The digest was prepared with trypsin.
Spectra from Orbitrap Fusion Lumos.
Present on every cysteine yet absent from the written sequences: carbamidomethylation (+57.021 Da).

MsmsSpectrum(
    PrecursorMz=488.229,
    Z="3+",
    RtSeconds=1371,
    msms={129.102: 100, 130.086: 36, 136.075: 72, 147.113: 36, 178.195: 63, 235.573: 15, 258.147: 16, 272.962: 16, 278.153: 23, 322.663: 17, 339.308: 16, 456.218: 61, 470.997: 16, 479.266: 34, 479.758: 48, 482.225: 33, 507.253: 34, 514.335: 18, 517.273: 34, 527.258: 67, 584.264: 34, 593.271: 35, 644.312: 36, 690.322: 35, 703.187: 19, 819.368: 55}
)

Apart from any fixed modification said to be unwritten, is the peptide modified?
No.

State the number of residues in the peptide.
Peptide length = 12 residues.

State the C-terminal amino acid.
K, that is, lysine.

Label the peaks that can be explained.
147.113 y1 +K, 278.153 y2 +M, 507.253 y4 +TQ, 644.312 y5 +H, 322.663 y5(2+), 456.218 b4, 527.258 b5 +A, 690.322 b6 +Y, 819.368 b7 +E, 593.271 b10(2+) +HTQ, 129.102 y1-H2O, 130.086 y1-NH3, 584.264 b10-H2O(2+), 482.225 prec-H2O(3+), 136.075 Y immonium

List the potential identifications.
SRPDAYEHTQMK
Reliability: almost certain

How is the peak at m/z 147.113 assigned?
The peak at m/z 147.113 belongs to y1, i.e. the last residue (K), charge 1+.

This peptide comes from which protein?
B-cell receptor-associated protein 29 (BCAP29, Q9UHQ4), residues 85 to 96.